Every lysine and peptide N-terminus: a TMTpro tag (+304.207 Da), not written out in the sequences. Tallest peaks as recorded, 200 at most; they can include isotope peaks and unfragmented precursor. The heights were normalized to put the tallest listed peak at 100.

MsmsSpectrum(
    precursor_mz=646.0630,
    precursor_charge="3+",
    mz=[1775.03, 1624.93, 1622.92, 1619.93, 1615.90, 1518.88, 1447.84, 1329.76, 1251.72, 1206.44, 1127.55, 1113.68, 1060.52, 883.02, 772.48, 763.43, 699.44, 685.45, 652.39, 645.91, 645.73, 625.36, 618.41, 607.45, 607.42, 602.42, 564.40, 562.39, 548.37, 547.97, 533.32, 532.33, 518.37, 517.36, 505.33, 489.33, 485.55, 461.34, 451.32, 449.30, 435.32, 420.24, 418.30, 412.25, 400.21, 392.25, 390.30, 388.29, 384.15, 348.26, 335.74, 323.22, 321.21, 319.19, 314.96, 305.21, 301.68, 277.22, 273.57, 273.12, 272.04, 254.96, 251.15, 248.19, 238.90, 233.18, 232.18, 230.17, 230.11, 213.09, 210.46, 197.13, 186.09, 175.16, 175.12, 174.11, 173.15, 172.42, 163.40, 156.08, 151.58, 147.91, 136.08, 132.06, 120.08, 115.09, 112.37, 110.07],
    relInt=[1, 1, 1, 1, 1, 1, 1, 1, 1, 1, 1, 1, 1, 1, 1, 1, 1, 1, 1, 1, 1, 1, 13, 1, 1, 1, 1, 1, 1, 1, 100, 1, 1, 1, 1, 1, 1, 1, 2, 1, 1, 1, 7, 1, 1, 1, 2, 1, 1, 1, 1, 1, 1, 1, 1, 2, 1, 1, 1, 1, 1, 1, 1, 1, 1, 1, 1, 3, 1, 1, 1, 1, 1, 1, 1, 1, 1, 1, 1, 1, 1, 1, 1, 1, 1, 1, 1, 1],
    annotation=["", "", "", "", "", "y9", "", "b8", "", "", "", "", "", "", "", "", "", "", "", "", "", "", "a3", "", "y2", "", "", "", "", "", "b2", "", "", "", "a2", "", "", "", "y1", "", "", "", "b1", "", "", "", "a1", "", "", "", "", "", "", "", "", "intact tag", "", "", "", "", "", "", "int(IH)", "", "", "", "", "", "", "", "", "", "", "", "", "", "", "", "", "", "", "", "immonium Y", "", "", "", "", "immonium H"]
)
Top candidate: IDLIHRNYRK (80%); another sequence or form (20%)
Neutral mass: 1935.167 Da

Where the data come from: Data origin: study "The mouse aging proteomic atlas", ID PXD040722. Material from Mus musculus was analysed. Conditions of this sample: strain: C57BL/6J; genotype: wild type; mixed in run: ages 6, 15, 24 and 30 months. The sample was digested using trypsin. For these measurements the instrument was Orbitrap Fusion Lumos.